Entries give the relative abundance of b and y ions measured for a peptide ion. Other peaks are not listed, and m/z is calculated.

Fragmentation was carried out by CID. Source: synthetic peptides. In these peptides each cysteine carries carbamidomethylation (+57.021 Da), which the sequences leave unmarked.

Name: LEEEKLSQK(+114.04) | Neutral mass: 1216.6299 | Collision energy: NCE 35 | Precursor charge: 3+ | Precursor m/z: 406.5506
243.134: 36 [b2]
261.156: 10 [y1]
359.216: 3 [y5^2+]
372.177: 5 [b3]
389.214: 3 [y2]
415.219: 1 [b7^2+]
423.738: 4 [y6^2+]
476.246: 3 [y3]
479.248: 84 [b8^2+]
488.259: 65 [y7^2+]
501.219: 2 [b4]
552.780: 100 [y8^2+]
589.330: 1 [y4]
717.425: 1 [y5]

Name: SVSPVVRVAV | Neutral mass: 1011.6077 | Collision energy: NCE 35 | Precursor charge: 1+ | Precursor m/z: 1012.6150
444.293: 6 [y4]
470.261: 9 [b5]
543.361: 10 [y5]
569.329: 9 [b6]
642.430: 3 [y6]
725.430: 100 [b7]
739.482: 42 [y7]
824.499: 26 [b8]
826.515: 13 [y8]
895.536: 65 [b9]
925.583: 3 [y9]

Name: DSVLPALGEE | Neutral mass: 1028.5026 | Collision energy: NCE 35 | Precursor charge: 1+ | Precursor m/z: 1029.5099
415.219: 2 [b4]
447.209: 4 [y4]
518.246: 1 [y5]
583.309: 8 [b6]
615.298: 100 [y6]
696.393: 30 [b7]
728.383: 28 [y7]
753.414: 11 [b8]
827.451: 5 [y8]
882.457: 53 [b9]
914.483: 2 [y9]

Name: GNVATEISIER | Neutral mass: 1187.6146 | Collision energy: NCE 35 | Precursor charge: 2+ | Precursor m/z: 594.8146
175.119: 6 [y1]
304.162: 28 [y2]
309.184: 6 [y5^2+]
373.706: 1 [y6^2+]
417.246: 40 [y3]
509.282: 1 [y9^2+]
566.304: 3 [y10^2+]
572.267: 17 [b6]
617.362: 41 [y5]
746.404: 100 [y6]
772.384: 12 [b8]
885.468: 17 [b9]
1014.510: 18 [b10]

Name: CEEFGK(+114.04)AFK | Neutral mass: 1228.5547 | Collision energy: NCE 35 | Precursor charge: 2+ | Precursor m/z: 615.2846
290.081: 31 [b2]
294.181: 22 [y2]
304.182: 5 [y4^2+]
332.692: 3 [y5^2+]
365.218: 41 [y3]
406.227: 12 [y6^2+]
419.123: 65 [b3]
433.179: 3 [b6^2+]
468.698: 28 [b7^2+]
470.748: 10 [y7^2+]
535.269: 12 [y8^2+]
542.232: 24 [b8^2+]
566.192: 43 [b4]
607.356: 52 [y4]
623.213: 3 [b5]
664.378: 100 [y5]
811.446: 81 [y6]
865.351: 30 [b6]
936.388: 20 [b7]
940.489: 69 [y7]
1069.531: 2 [y8]
1083.456: 33 [b8]

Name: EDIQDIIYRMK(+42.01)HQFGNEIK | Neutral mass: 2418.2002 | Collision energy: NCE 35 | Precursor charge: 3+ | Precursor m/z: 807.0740
245.077: 4 [b2]
260.197: 8 [y2]
354.190: 1 [y6^2+]
358.161: 4 [b3]
389.239: 1 [y3]
486.219: 3 [b4]
486.749: 12 [y8^2+]
503.282: 3 [y4]
560.304: 10 [y5]
571.801: 6 [y9^2+]
573.793: 2 [b9^2+]
601.246: 9 [b5]
637.322: 8 [y10^2+]
639.313: 5 [b10^2+]
707.372: 21 [y6]
714.330: 24 [b6]
715.372: 30 [y11^2+]
724.366: 12 [b11^2+]
792.896: 14 [b12^2+]
796.904: 65 [y12^2+]
827.415: 5 [b7]
835.431: 11 [y7]
853.446: 91 [y13^2+]
856.925: 9 [b13^2+]
909.988: 79 [y14^2+]
930.459: 8 [b14^2+]
958.970: 22 [b15^2+]
967.501: 100 [y15^2+]
972.490: 28 [y8]
990.478: 2 [b8]
1015.991: 21 [b16^2+]
1031.531: 75 [y16^2+]
1080.513: 84 [b17^2+]
1088.073: 24 [y17^2+]
1137.055: 23 [b18^2+]
1142.595: 3 [y9]
1145.586: 8 [y18^2+]
1146.579: 5 [b9]
1273.636: 2 [y10]
1277.620: 3 [b10]
1429.737: 5 [y11]
1447.725: 7 [b11]

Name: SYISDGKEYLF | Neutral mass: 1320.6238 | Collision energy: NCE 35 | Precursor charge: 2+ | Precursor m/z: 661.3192
251.103: 32 [b2]
279.170: 27 [y2]
350.189: 2 [y5^2+]
364.187: 27 [b3]
376.185: 2 [b7^2+]
442.234: 4 [y3]
451.219: 15 [b4]
522.238: 25 [b9^2+]
536.271: 26 [y9^2+]
566.246: 13 [b5]
571.276: 5 [y4]
578.780: 100 [b10^2+]
617.803: 12 [y10^2+]
623.267: 5 [b6]
699.371: 5 [y5]
751.362: 9 [b7]
756.393: 26 [y6]
871.420: 24 [y7]
880.405: 11 [b8]
958.452: 80 [y8]
1043.468: 80 [b9]
1071.536: 30 [y9]
1156.552: 79 [b10]

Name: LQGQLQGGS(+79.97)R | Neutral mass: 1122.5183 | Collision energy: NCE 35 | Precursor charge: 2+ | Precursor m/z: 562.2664
175.119: 5 [y1]
242.150: 50 [b2]
299.171: 9 [b3]
342.117: 4 [y2]
399.139: 5 [y3]
413.184: 2 [y7^2+]
427.230: 13 [b4]
441.695: 3 [y8^2+]
456.160: 44 [y4]
505.724: 24 [y9^2+]
540.314: 35 [b5]
584.219: 4 [y5]
668.373: 24 [b6]
697.303: 24 [y6]
725.394: 4 [b7]
782.416: 2 [b8]
825.361: 2 [y7]
882.383: 100 [y8]
949.414: 2 [b9]

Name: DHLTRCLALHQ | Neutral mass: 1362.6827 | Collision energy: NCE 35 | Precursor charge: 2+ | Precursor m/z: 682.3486
253.093: 5 [b2]
284.135: 16 [y2]
366.177: 3 [b3]
397.219: 6 [y3]
448.724: 2 [b7^2+]
467.225: 2 [b4]
468.257: 6 [y4]
484.243: 8 [b8^2+]
540.785: 14 [b9^2+]
556.306: 5 [y9^2+]
581.341: 3 [y5]
609.314: 76 [b10^2+]
623.326: 3 [b5]
624.835: 100 [y10^2+]
741.371: 2 [y6]
783.357: 2 [b6]
896.441: 10 [b7]
897.472: 6 [y7]
967.478: 20 [b8]
998.520: 8 [y8]
1080.562: 67 [b9]
1111.604: 5 [y9]
1217.621: 10 [b10]